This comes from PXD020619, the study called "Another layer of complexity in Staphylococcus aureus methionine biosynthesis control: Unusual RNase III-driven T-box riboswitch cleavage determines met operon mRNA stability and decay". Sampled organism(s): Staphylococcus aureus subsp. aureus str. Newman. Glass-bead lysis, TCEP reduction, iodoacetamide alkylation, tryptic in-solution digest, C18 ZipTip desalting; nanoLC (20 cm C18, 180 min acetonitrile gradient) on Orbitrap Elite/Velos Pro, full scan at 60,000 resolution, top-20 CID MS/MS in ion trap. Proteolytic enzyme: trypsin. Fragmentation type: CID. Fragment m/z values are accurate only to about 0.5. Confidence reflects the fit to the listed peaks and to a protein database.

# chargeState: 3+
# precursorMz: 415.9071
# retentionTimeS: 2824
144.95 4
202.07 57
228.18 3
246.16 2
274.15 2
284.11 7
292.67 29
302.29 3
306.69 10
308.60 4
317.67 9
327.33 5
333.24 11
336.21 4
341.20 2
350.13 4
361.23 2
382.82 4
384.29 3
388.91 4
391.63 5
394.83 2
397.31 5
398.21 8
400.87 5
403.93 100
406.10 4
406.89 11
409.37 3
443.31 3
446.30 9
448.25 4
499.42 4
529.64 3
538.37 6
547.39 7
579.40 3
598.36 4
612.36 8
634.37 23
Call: [+57.0215]-IKEAISTIGEK, 80%
Observed mass: 1244.699 Da
Explained peaks:
ion	m/z
y5^2+	274.15
b5^2+	306.69
y6^2+	317.67
y3	333.24
y4	446.30
b4	499.42
y10^2+	538.37
y5	547.39
b5	612.36
y6	634.37